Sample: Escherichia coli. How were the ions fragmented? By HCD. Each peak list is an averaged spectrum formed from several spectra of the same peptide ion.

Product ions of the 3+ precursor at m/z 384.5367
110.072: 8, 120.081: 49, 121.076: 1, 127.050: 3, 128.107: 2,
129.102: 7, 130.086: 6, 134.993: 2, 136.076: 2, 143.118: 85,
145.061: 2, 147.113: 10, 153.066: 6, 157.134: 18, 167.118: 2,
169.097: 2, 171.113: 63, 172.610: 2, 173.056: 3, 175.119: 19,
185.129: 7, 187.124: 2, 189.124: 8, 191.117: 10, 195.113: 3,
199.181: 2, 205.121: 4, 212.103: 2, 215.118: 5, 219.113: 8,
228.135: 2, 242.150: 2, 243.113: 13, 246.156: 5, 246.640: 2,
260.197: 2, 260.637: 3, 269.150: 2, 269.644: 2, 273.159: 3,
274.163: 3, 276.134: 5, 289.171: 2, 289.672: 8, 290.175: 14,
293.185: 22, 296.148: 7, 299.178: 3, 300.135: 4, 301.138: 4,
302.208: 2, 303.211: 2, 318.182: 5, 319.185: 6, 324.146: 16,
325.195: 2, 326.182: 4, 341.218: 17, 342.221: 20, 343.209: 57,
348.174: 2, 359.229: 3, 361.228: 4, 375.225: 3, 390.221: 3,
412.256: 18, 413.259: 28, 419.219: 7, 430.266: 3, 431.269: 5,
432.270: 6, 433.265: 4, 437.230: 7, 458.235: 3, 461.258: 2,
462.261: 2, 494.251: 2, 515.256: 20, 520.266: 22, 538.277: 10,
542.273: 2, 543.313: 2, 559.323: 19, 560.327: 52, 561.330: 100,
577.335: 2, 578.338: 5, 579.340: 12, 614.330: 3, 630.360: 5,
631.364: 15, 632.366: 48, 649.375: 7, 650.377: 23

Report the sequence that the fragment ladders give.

A precursor at m/z 384.5367 with charge 3+ means a neutral mass of 1150.588 Da.

y ladder from the C-terminus, baseline water + proton = 19.018:
y1 175.119: +156.101 = R
y2 246.156: +71.037 = A
y3 343.209: +97.053 = P
y4 458.235: +115.026 = D
y5 515.256: +57.021 = G
y6 614.330: +99.074 = V
Beyond the last y ion, up to the whole peptide (MH+): 537.27 = a gap, left open

Take a proton (1.007) as the start and read the b series from the N-terminus:
b2 324.146: +323.139 = a gap, perhaps H + W
b3 437.230: +113.084 = L/I
b4 538.277: +101.047 = T

Reading, N- to C-terminus: (323.139 Da)LTVGDPAR (unresolved stretches are given as masses). Mass does not tell L from I, so L stands for either.

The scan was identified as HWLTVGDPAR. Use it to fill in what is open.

- HW: calculated 323.138, observed 323.139
Its calculated mass is 1150.588 Da, and the precursor gives 1150.588.

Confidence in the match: 99%
Ion assignments:
- 343.209: y3
- 520.266: b4-H2O
- 515.256: y5
- 175.119: y1
- 324.146: b2
- 538.277: b4
- 110.072: immonium H
- 437.230: b3
- 296.148: a2
- 419.219: b3-H2O
- 246.156: y2
- 326.182: y3-NH3
- 614.330: y6
- 260.637: b4-H2O 2+
- 458.235: y4
- 325.195: y3-H2O
- 269.644: b4 2+